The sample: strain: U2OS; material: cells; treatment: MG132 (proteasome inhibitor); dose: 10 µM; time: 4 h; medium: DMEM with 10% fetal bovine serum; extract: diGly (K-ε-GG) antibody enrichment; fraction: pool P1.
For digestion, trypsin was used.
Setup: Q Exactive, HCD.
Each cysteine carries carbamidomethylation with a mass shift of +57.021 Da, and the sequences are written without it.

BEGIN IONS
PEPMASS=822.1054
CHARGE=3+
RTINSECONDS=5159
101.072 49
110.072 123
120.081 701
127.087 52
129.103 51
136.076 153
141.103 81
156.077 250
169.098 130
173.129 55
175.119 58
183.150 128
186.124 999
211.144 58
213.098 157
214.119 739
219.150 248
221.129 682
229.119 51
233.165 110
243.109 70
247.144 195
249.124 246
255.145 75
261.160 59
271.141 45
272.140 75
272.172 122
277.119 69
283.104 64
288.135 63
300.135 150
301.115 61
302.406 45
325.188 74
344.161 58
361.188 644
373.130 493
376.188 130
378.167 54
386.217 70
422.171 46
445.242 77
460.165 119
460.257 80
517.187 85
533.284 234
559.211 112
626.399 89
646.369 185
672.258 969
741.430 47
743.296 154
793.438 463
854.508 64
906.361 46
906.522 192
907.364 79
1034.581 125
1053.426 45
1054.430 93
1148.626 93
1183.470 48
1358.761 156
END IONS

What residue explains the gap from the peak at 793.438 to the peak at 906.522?
The two peaks differ by 113.084; this matches leucine or isoleucine (L/I), residue mass 113.084.

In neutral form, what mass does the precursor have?
Subtract 1.00728 from the m/z and multiply the result by 3: 2463.294 Da.

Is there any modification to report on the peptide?
Yes. Mods: a diglycine remnant of ubiquitin on K9.

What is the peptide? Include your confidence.
1. TFEGNLTTK[GG]PINGAIFIFNPR: very high, 99%

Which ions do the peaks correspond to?
imm. F: 120.081
y1: 175.119
a2: 221.129
internal NGA: 243.109
b2: 249.124
y2-NH3: 255.145
y2: 272.172
internal EGN-H2O: 283.104
internal EGN: 301.115
internal PIN: 325.188
b3: 378.167
y3: 386.217
internal TTK[GG]: 445.242
y4: 533.284
y5: 646.369
y6: 793.438
y7: 906.522
y9: 1034.581
y10: 1148.626
y12: 1358.761